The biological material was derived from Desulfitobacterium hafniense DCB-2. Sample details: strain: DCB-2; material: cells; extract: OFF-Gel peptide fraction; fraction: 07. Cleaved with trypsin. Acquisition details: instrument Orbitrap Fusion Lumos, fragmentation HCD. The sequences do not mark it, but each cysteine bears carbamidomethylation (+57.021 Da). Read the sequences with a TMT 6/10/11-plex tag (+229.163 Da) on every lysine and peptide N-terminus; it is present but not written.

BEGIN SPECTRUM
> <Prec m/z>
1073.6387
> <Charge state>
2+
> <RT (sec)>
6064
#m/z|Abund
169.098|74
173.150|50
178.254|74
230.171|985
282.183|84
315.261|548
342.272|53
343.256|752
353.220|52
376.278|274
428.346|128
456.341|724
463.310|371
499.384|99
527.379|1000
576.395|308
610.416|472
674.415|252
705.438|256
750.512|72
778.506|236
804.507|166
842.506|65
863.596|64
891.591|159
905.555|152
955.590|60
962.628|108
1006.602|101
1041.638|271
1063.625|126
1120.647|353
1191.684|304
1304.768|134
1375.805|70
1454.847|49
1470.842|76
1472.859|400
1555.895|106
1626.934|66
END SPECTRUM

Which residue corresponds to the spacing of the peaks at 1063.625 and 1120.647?
Measured gap 57.022 versus residue mass 57.021: a match to glycine (G).

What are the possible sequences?
ILAM[Oxidation]PALAGGTTVELSK [high]

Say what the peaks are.
- b3, 527.38
- whole tag, 230.17
- b1, 343.26
- b2, 456.34
- a1, 315.26
- b4-CH4SO, 610.42
- y13, 1472.86
- y2, 463.31
- y9, 1120.65
- y3, 576.40
- y10, 1191.68
- y1, 376.28
- precursor-CH4SO²⁺, 1041.64
- y4, 705.44
- b4, 674.42
- b6-CH4SO, 778.51
- y5, 804.51
- b7-CH4SO, 891.59
- y6, 905.56
- y11, 1304.77
- a2, 428.35
- y8, 1063.63
- b8-CH4SO, 962.63
- y14-CH4SO, 1555.90
- y7, 1006.60
- a3, 499.38
- internal PAL, 282.18
- internal PA, 169.10
- y12, 1375.81
- y15-CH4SO, 1626.93
- b6, 842.51
- b7, 955.59
- internal PALA, 353.22
- y13-H2O, 1454.85

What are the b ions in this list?
b1, b2, b3, b4, b6 and b7.

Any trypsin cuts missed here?
The peptide contains none.

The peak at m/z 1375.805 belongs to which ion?
m/z 1375.805 is identified as y12, representing the last 12 residues (ALAGGTTVELSK), charge 1+.

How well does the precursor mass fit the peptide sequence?
Error in ppm: +6.7 (calculated m/z 1073.6315).